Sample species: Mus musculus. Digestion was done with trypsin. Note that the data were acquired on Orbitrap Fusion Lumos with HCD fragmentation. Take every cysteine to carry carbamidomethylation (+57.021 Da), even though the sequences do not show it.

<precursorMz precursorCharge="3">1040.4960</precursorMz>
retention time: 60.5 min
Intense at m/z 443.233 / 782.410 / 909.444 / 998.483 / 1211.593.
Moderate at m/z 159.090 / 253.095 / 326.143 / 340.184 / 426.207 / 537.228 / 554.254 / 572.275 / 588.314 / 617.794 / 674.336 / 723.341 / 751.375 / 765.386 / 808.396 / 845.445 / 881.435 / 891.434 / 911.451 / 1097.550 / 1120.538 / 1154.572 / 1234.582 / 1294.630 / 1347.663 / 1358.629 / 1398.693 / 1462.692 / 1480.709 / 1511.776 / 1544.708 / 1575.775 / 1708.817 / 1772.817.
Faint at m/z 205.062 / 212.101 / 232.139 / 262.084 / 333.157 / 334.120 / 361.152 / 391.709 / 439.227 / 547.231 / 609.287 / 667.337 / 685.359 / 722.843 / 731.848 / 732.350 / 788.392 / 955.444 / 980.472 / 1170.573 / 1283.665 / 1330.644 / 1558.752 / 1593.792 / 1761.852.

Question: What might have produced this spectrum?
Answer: KLM[+15.9949]AQYGTPNNIDIWM[+15.9949]GGVSEPLEPNGR
Conf.: near certain, 99%
Not ruled out: nothing close

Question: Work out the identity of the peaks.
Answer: imm. W at 159.090, int. M[+15.9949]G at 205.062, int. PN at 212.101, y(2) at 232.139, int. M[+15.9949]GG at 262.084, int. PNN at 326.143, int. WM[+15.9949] at 334.120, int. EPL at 340.184, int. M[+15.9949]GGV at 361.152, y(7) 2+ at 391.709, y(4)-NH3 at 426.207, int. PNNI at 439.227, y(4) at 443.233, int. PNNID at 554.254, y(5) at 572.275, b(5) at 588.314, b(11) 2+ at 617.794, int. PNNIDI at 667.337, b(12) 2+ at 674.336, y(6) at 685.359, b(13)-H2O 2+ at 722.843, b(13)-NH3 2+ at 723.341, b(13) 2+ at 731.848, b(13) 2+ 13C at 732.350, b(6) at 751.375, y(7)-NH3 at 765.386, y(7) at 782.410, b(14) 2+ at 788.392, b(7) at 808.396, b(8)-CH4SO at 845.445, b(15) 2+ at 881.435, b(8)-H2O at 891.434, b(8) at 909.444, y(8) at 911.451, y(9)-H2O at 980.472, y(9) at 998.483, y(10) at 1097.550, b(10) at 1120.538, y(11) at 1154.572, y(12) at 1211.593, b(11) at 1234.582, b(12)-CH4SO at 1283.665, y(13)-CH4SO at 1294.630, b(12)-NH3 at 1330.644, b(12) at 1347.663, y(13) at 1358.629, b(13)-CH4SO at 1398.693, b(13) at 1462.692, y(14)-CH4SO at 1480.709, b(14)-CH4SO at 1511.776, y(14) at 1544.708, b(14)-NH3 at 1558.752, b(14) at 1575.775, y(15)-CH4SO at 1593.792, y(16)-CH4SO at 1708.817, b(15) at 1761.852, y(16) at 1772.817